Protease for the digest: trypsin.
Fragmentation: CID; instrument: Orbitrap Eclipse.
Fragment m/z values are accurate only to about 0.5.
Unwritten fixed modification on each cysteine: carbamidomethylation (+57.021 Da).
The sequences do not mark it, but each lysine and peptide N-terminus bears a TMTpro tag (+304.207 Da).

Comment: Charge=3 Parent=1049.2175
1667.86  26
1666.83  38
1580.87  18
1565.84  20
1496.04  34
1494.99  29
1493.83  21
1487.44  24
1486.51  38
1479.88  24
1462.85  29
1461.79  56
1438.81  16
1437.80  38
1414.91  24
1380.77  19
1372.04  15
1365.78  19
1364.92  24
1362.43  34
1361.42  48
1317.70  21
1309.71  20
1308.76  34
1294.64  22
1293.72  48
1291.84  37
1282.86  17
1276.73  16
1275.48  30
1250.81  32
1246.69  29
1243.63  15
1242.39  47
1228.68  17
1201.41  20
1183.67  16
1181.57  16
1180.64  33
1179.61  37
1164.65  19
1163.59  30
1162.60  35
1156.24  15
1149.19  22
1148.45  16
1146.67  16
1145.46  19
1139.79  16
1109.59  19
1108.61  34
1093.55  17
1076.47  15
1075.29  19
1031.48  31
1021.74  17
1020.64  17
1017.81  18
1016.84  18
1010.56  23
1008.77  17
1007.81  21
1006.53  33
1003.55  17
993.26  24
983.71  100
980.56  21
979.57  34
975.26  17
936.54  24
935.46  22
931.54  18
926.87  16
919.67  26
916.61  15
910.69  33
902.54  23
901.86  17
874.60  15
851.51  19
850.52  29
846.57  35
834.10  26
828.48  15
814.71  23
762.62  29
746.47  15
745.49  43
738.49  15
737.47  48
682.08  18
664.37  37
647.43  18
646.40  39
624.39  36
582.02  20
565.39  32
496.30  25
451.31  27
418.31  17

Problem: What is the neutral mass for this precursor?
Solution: In daltons, 3144.631, from (m/z − 1.00728) × 3.

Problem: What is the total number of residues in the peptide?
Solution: It contains 25 residues.

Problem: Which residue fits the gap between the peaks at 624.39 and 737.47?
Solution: A residue mass of 113.08, that of leucine or isoleucine (L/I), matches the observed gap of 113.08.

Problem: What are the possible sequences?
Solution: LLDVTCSSLSVTQEEAEELLQALHR [99%]

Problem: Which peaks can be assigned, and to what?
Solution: 418.31 (b1); 496.30 (y4); 624.39 (y5); 646.40 (b3); 647.43 (b3 isotope); 737.47 (y6); 738.49 (y6 isotope); 745.49 (b4); 746.47 (b4 isotope); 828.48 (b5-H2O); 834.10 (y14 2+ or y22 3+); 846.57 (b5); 850.52 (y7); 851.51 (y7 isotope); 919.67 (b14 2+); 979.57 (y8); 980.56 (y8 isotope); 983.71 (y17 2+); 1006.53 (b6); 1010.56 (b16-H2O 2+); 1075.29 (b17-H2O 2+); 1093.55 (b7); 1108.61 (y9); 1109.59 (y9 isotope); 1139.79 (b18-H2O 2+); 1162.60 (b8-H2O or y10-NH3); 1179.61 (y10); 1201.41 (y21 2+); 1250.81 (y22 2+); 1293.72 (b9); 1294.64 (b9 isotope); 1308.76 (y11); 1309.71 (y11 isotope); 1361.42 (b22 2+); 1364.92 (y24 2+); 1380.77 (b10); 1437.80 (y12); 1438.81 (y12 isotope); 1461.79 (b11-H2O); 1462.85 (b11-H2O isotope); 1479.88 (b11); 1486.51 (b24 2+); 1565.84 (y13); 1580.87 (b12); 1666.83 (y14); 1667.86 (y14 isotope)

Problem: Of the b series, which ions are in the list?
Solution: b1, b3, b4, b5, b6, b7, b9, b10, b11, b12, b14, b22 and b24.

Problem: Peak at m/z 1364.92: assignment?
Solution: The ion observed at m/z 1364.92 is y24 2+. It represents the last 24 residues (LDVTCSSLSVTQEEAEELLQALHR), charge 2+.

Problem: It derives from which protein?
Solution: COMM domain-containing protein 9 (COMMD9, Q9P000), residues 42 to 66.

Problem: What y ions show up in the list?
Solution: y4, y5, y6, y7, y8, y9, y10, y11, y12, y13, y14, y17, y21, y22 and y24.